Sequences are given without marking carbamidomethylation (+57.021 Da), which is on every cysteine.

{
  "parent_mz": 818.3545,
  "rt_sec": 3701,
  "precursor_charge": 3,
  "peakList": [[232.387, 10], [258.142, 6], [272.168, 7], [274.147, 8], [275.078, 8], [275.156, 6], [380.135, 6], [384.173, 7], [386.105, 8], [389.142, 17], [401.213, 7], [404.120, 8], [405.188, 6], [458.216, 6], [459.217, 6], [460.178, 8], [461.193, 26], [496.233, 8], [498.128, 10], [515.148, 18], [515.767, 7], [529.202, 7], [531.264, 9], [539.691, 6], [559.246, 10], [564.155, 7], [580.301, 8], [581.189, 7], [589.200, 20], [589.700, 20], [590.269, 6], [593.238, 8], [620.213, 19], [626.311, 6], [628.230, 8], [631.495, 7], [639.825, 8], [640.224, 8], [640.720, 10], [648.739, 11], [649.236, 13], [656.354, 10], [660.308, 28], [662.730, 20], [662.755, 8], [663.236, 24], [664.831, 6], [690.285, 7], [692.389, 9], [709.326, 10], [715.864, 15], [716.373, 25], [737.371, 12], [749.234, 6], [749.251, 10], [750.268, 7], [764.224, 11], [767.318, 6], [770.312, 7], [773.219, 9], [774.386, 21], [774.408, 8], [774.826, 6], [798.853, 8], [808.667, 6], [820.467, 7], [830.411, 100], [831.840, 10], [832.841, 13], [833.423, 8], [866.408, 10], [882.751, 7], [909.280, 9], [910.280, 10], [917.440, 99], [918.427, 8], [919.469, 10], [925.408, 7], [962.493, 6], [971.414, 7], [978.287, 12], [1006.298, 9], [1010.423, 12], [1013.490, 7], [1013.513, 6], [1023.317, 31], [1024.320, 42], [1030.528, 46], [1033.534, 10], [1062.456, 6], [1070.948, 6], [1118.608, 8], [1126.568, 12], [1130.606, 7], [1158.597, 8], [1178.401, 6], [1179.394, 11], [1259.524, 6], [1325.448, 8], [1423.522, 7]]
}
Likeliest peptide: CVEACECNPGFVLSGLECVPR (0.99)
Mods: only the fixed ones | Molecular formula: C101H161N29O34S4 | Precursor mass error: -9.2 ppm | Cleavages seen: 12 of 20 | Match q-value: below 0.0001
Interpreted peaks:
272.168 y2
531.264 y4
660.308 y5
830.411 y7
917.440 y8
459.217 y8 2+
1030.528 y9
515.767 y9 2+
715.864 y13 2+
389.142 b3
460.178 b4
620.213 b5
749.251 b6
909.280 b7
1023.317 b8
1423.522 b12
1013.513 y9-NH3
1006.298 b8-NH3
258.142 int(LSG)
401.213 int(PGFV)
404.120 int(ECN)

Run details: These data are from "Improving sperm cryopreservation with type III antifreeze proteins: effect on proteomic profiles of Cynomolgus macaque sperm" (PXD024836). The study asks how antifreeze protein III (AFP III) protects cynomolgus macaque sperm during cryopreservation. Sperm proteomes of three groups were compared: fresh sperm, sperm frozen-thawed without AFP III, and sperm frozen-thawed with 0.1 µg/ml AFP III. The sample: organism: Macaca fascicularis; material: sperm. Protein digestion was performed with trypsin. The mass spectrometer was timsTOF Pro.